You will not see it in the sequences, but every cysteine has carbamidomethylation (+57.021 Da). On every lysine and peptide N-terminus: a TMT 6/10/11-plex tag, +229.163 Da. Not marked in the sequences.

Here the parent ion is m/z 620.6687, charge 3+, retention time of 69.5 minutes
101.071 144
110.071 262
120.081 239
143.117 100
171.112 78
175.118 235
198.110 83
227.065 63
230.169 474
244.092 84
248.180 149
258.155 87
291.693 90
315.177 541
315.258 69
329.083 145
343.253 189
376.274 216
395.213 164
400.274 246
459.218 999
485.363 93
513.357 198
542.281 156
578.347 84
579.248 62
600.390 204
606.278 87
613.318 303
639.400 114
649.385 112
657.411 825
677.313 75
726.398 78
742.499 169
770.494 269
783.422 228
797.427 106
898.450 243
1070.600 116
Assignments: 175.118 y1; 606.278 y4; 677.313 y5; 343.253 b1; 400.274 b2; 513.357 b3; 600.390 b4; 657.411 b5; 770.494 b6; 1070.600 b9; 258.155 y2-64; 395.213 y3-64; 542.281 y4-64; 613.318 y5-64; 726.398 y6-64; 783.422 y7-64; 898.450 y8-64; 639.400 b5-18; 315.258 a1; 485.363 a3; 742.499 a6; 143.117 int GI-28; 171.112 int GI; 244.092 int QD; 101.071 imm. Q; 110.071 imm. H; 120.081 imm. F; 230.169 tag ion
Best match: LGISGLQDGLAFHM[Oxidation]R (probable, 90%); or LGISGLQDGLAFH[Oxidation]MR (outside chance, 5%)
PTMs: oxidation on M14 | Molecular formula: C79[13C]4H135N22[15N]O23S | Calculated monoisotopic mass: 1858.9926 Da | Matched intensity: 68% | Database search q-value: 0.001 | Protein's organism: Mus musculus | Measured neutral mass: 1858.984 Da | Termini: one end was not made by the enzyme | Order not fixed by the main ion series: Q7-G9, F12-M14

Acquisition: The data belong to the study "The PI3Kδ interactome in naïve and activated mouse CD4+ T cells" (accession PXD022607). The biological material was derived from Mus musculus. Conditions of this sample: material: CD4+ T cell blasts; extract: streptavidin affinity purification; mixed: p110δ-AviTag vs control pull-down, unstimulated vs TCR-stimulated. Enzymatic digestion was performed using trypsin. How were the spectra acquired? On Q Exactive Plus, using HCD.